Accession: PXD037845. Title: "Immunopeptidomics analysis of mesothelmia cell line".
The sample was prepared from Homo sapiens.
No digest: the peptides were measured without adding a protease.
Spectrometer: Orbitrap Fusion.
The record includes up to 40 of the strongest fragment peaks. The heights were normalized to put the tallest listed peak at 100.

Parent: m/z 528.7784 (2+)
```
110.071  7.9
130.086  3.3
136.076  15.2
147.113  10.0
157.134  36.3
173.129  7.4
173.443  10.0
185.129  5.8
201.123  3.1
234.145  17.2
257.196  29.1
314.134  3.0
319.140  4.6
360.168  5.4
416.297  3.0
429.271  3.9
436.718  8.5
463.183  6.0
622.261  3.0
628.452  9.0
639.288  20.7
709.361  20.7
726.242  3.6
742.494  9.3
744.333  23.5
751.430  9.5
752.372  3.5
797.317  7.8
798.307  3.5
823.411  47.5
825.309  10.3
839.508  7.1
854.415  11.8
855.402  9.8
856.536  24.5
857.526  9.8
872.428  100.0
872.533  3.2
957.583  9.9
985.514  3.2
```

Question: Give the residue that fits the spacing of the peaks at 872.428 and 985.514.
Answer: A residue mass of 113.084, that of leucine or isoleucine (L/I), matches the observed gap of 113.086.

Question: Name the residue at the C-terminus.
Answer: K, that is, lysine.

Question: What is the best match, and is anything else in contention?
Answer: AIYGRFDSK
Confidence in the match: 0.99
Also possible: nothing close

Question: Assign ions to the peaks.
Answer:
y1 147.11
y2 234.15
y6 709.36
y7 872.43
y7²⁺ 436.72
y8 985.51
b2 185.13
b7 823.41
y1-NH3 130.09
y7-H2O 854.42
y7-NH3 855.40
a2 157.13
imm Y 136.08

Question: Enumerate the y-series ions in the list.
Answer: y1, y2, y6, y7 and y8.

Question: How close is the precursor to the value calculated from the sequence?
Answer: Since the calculated m/z is 528.7773, the error works out to +2.1 ppm.

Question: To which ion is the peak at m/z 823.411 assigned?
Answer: The signal at m/z 823.411 is annotated b7: the first 7 residues (AIYGRFD), charge 1+.